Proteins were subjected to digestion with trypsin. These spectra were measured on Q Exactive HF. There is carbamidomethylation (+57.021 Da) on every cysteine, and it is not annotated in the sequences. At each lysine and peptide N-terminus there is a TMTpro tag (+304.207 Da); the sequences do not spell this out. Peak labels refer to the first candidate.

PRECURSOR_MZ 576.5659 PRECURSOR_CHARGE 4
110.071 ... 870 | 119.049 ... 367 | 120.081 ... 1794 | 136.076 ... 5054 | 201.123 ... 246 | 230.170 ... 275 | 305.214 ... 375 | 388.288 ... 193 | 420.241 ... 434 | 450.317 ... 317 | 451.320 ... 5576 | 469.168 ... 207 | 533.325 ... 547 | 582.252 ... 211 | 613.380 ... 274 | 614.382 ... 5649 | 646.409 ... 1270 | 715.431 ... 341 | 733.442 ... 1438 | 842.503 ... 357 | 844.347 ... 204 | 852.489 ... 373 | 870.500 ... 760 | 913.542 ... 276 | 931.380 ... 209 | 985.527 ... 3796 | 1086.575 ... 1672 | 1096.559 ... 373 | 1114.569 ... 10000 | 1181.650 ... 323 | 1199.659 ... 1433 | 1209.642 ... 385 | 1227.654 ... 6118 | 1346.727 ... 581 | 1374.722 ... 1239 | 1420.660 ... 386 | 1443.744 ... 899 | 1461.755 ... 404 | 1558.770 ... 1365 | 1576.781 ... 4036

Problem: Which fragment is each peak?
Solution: 451.32 [y1], 614.38 [y2], 420.24 [b1], 533.33 [b2], 646.41 [b3], 733.44 [b4], 870.50 [b5], 985.53 [b6], 1114.57 [b7], 1227.65 [b8], 1374.72 [b9], 1461.76 [b10], 1576.78 [b11], 715.43 [b4-18], 852.49 [b5-18], 1096.56 [b7-18], 1209.64 [b8-18], 1443.74 [b10-18], 1558.77 [b11-18], 842.50 [a5], 1086.58 [a7], 1199.66 [a8], 1346.73 [a9], 201.12 [int. IS], 469.17 [int. SHDE], 110.07 [immonium H], 120.08 [immonium F], 136.08 [immonium Y], 305.21 [whole tag]

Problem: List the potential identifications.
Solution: {"DLISHDELFSDIYK": "confident, 99%"}

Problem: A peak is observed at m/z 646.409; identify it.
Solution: The m/z 646.409 peak is b3, meaning the first 3 residues (DLI), charge 1+.